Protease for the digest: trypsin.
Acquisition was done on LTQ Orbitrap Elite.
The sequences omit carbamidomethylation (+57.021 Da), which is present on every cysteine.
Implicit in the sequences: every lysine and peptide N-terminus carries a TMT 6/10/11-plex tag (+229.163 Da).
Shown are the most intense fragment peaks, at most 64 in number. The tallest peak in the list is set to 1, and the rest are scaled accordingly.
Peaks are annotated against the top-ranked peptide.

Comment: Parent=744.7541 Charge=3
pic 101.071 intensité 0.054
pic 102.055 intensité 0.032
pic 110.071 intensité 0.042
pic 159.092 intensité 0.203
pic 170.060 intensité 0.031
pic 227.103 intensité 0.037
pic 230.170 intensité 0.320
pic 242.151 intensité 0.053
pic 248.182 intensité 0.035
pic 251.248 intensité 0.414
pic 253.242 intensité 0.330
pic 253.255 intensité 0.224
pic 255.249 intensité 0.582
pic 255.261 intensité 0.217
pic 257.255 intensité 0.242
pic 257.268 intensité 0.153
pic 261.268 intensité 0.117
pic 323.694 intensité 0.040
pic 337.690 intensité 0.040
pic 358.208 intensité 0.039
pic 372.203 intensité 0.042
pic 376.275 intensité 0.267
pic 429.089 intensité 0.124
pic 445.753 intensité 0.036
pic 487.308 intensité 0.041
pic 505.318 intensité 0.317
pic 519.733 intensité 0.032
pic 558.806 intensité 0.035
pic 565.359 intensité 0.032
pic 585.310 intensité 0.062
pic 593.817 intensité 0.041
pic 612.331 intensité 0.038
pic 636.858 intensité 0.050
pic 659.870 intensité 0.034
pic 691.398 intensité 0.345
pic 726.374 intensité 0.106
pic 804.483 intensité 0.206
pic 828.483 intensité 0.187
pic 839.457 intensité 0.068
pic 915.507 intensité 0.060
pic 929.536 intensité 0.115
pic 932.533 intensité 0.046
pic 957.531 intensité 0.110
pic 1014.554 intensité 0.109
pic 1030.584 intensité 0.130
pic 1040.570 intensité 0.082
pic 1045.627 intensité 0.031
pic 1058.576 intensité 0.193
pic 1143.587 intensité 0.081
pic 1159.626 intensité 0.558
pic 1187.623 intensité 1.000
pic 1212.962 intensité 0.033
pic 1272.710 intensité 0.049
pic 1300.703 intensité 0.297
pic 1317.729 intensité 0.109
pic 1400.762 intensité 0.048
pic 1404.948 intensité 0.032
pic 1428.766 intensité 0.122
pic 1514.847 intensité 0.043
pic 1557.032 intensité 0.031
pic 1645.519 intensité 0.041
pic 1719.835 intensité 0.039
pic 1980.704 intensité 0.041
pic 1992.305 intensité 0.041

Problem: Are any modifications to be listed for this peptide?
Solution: Nope.

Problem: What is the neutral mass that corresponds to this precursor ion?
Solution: 2231.240 Da, the result of (m/z minus 1.00728) times 3.

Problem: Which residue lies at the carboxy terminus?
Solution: Lysine (K)

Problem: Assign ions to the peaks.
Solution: 376.275 is y1 +K; 505.318 is y2 +E; 691.398 is y3 +W; 804.483 is y4 +L; 932.533 is y5 +Q; 1045.627 is y6 +L; 372.203 is b4 2+; 957.531 is b6 +LT; 1058.576 is b7 +T; 1187.623 is b8 +E; 1300.703 is b9 +L; 1428.766 is b10 +Q; 487.308 is y2-H2O; 337.690 is y3-NH3 2+; 915.507 is y5-NH3; 242.151 is b2-NH3 2+; 612.331 is b3-NH3; 726.374 is b4-NH3; 839.457 is b5-NH3; 1040.570 is b7-H2O; 585.310 is b8-H2O 2+; 929.536 is a6; 1030.584 is a7; 1159.626 is a8; 1272.710 is a9; 1400.762 is a10; 101.071 is imm(Q); 102.055 is imm(E); 159.092 is imm(W); 230.170 is tag ion

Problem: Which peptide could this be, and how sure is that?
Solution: NRENLTTELQLWEK
P(correct): 99%

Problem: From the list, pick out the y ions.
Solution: y1, y2, y3, y4, y5 and y6.

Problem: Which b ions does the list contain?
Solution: b4, b6, b7, b8, b9 and b10.

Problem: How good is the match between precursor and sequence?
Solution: Error +4.0 ppm vs. calculated m/z 744.7511.